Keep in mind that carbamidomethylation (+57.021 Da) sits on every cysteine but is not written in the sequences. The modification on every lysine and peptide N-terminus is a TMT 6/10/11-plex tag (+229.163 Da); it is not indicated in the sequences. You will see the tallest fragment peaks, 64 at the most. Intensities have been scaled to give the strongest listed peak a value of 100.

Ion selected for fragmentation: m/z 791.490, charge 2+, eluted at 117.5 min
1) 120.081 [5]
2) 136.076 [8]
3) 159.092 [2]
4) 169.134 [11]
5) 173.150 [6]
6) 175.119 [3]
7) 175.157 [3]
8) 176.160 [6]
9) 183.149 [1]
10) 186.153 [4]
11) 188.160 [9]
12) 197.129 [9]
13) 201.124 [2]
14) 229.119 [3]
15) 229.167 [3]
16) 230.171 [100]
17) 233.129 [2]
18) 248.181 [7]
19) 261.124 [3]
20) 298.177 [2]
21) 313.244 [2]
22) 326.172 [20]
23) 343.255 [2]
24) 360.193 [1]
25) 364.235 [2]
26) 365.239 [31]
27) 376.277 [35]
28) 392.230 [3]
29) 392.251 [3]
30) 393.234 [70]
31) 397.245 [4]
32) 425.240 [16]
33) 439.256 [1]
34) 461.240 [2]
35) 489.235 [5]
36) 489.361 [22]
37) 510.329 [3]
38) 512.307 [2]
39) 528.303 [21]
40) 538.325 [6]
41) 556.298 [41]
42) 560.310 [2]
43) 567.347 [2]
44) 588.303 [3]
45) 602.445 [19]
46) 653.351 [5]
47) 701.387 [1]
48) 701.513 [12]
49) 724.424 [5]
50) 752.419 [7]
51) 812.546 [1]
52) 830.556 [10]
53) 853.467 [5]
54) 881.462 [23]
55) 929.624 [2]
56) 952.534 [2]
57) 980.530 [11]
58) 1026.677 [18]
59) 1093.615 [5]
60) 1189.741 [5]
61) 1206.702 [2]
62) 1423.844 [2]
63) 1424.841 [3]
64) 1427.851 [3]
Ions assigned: 376.277 (y1+ +K), 489.361 (y2+ +L), 602.445 (y3+ +L), 701.513 (y4+ +V), 830.556 (y5+ +E), 929.624 (y6+ +V), 1026.677 (y7+ +P), 1189.741 (y8+ +Y), 393.234 (b1+ +Y), 556.298 (b2+ +Y), 653.351 (b3+ +P), 752.419 (b4+ +V), 881.462 (b5+ +E), 980.530 (b6+ +V), 1093.615 (b7+ +L), 1206.702 (b8+ +L), 812.546 (y5-H2O+), 365.239 (a1+), 528.303 (a2+), 724.424 (a4+), 853.467 (a5+), 952.534 (a6+), 169.134 (internal PV-CO), 197.129 (internal PV), 201.124 (internal VE-CO), 229.119 (internal VE), 233.129 (internal YP-CO), 261.124 (internal YP), 326.172 (internal PVE), 360.193 (internal YPV), 425.240 (internal PVEV), 489.235 (internal YPVE), 538.325 (internal PVEVL), 136.076 (Y immonium), 230.171 (intact tag)
First choice: YYPVEVLLK
Chance of being right: 99%
Modifications: only the fixed ones
Theoretical neutral mass: 1580.9584 Da
Intensity explained: 86%
Cleavages seen: 8 of 8
Protein match: Advillin (Avil, O88398)
Position in protein: 758-766
Taxon: Mus musculus
Precursor neutral mass: 1580.965 Da
Residues whose order the peaks leave open: none

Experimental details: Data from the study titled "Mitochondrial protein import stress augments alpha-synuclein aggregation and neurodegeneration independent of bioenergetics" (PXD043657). Taxonomy: Mus musculus. Sample conditions: material: spinal cord, Triton X-100 insoluble fraction; extract: 0.5% Triton X-100 insoluble fraction. Protease for the digest: trypsin. Source instrument: Orbitrap Fusion Lumos.